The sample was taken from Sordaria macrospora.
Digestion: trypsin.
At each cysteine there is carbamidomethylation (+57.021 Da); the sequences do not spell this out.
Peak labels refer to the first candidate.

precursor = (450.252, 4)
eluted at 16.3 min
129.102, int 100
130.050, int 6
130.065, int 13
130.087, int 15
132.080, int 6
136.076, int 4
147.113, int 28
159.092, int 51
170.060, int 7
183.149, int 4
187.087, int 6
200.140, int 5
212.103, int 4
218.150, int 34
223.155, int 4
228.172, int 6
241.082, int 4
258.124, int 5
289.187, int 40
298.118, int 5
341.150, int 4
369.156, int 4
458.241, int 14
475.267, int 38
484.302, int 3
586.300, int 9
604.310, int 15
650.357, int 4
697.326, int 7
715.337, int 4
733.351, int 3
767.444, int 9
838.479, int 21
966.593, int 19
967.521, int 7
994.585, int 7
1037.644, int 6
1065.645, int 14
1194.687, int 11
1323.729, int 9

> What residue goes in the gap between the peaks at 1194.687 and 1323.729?
The two peaks differ by 129.042; this matches glutamate (E), residue mass 129.043.

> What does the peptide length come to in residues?
It contains 16 residues.

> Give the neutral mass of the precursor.
Subtract 1.00728 from the m/z and multiply the result by 4: 1796.979 Da.

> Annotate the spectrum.
147.113: y1 +K, 218.150: y2 +A, 289.187: y3 +A, 475.267: y4 +W, 604.310: y5 +E, 733.351: y6 +E, 228.172: b2 +VK, 1065.645: b10, 1194.687: b11 +E, 1323.729: b12 +E, 129.102: y1-H2O, 130.087: y1-NH3, 200.140: y2-H2O, 458.241: y4-NH3, 586.300: y5-H2O, 715.337: y6-H2O, 1037.644: a10, 212.103: int PN, 258.124: int WA, 159.092: W immonium

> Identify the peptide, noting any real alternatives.
1) VKGKKPNELAEEWAAK | secure